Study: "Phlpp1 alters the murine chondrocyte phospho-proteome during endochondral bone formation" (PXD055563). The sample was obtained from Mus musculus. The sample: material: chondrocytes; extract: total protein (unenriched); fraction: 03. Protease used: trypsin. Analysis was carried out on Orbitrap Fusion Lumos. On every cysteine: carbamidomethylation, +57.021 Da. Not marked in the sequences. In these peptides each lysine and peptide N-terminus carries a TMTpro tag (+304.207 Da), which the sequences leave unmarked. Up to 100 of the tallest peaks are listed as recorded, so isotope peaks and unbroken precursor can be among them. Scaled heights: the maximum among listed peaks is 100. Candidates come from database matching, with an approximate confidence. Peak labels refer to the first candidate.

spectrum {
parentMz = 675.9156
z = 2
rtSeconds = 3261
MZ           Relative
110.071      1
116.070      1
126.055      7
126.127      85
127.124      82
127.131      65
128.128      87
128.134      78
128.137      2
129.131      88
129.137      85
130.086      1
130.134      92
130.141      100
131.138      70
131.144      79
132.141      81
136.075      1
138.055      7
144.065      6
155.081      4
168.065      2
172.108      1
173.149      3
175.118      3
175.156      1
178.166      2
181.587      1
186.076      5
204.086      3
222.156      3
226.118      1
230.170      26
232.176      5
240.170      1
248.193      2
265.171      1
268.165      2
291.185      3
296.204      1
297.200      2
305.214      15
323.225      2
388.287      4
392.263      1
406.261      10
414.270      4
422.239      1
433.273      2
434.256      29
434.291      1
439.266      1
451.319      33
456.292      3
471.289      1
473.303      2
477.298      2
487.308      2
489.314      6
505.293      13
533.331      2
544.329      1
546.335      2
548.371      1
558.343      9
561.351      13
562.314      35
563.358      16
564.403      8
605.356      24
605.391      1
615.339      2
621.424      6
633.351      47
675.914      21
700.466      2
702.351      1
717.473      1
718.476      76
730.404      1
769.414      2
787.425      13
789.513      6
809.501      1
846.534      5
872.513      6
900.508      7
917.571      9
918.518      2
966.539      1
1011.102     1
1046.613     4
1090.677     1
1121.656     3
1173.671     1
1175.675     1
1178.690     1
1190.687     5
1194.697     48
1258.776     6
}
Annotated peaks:
mz,ion
126.13,tag reporter
127.12,tag reporter
127.13,tag reporter
128.13,tag reporter
128.13,tag reporter
128.14,tag reporter
129.13,tag reporter
129.14,tag reporter
130.13,tag reporter
130.14,tag reporter
131.14,tag reporter
131.14,tag reporter
132.14,tag reporter
155.08,internal-PG
226.12,internal-GAP
268.17,internal-PGI
305.21,whole tag
406.26,a1+
434.26,b1+
434.29,y1-NH3+
451.32,y1+
477.30,a2+
505.29,b2+
562.31,b3+
564.40,y2+
605.36,a4+
615.34,b4-H2O+
621.42,y3+
633.35,b4+
675.91,prec++
700.47,y4-H2O+
718.48,y4+
730.40,b5+
769.41,b6-H2O+
787.43,b6+
789.51,y5+
846.53,y6+
872.51,a7+
900.51,b7+
917.57,y7+
Hits:
* EAGAPGIK (near certain)
PTMs: only the fixed ones; Elemental formula: C48[13C]14H105N11[15N]4O17; Calculated mass: 1349.8164 Da; Error: +0.2 ppm; Share of listed intensity explained: 85%; Cleavages seen: 7 of 7; Protein's organism: Mus musculus; Neutral mass: 1349.817 Da